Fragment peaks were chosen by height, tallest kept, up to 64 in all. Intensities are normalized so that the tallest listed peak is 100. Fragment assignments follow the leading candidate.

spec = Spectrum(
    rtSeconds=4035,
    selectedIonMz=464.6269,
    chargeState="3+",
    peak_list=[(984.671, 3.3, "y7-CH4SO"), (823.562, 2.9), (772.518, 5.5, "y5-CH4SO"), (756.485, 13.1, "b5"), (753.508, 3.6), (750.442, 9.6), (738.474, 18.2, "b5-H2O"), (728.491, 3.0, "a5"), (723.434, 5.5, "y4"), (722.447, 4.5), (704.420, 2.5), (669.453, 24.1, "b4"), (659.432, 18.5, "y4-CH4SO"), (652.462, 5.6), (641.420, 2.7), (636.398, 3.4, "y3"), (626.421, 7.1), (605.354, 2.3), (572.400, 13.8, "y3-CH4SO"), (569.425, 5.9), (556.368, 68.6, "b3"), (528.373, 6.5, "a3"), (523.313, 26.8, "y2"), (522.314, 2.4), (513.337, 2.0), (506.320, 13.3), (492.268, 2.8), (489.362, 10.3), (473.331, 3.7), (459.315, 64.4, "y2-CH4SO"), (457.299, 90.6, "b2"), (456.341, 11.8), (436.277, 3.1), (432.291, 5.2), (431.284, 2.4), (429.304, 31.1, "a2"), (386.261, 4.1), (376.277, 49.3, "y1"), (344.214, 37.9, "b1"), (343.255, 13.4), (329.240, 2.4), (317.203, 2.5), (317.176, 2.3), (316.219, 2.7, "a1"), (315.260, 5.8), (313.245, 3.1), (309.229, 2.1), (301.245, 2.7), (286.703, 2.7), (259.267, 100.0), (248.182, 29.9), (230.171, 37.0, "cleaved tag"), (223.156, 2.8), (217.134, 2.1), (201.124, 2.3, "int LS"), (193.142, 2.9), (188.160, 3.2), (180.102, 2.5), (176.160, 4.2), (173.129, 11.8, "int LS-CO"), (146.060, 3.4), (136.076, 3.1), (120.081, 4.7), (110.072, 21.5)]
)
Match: [TMT6plex]-NIVLSLM[Oxidation]K[TMT6plex]
Chance of being right: 0.99
Other contenders: none found
PTMs: a TMT 6/10/11-plex tag on the N-terminus, oxidation on M7 and a TMT 6/10/11-plex tag on K8
Theoretical neutral mass: 1390.8624 Da
Mass error: -2.5 ppm
Matched intensity: 62%
Cleavages seen: 7 of 7
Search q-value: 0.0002
From protein: Penicillin-binding protein 1A/1B (ponA, P39793)
Observed mass: 1390.859 Da
Stretches of unproven order: none

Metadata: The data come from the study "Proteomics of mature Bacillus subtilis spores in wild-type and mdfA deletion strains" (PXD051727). The sample comes from Bacillus subtilis PY79. Proteolysis was carried out with trypsin. Mass spectrometer used: Orbitrap Fusion.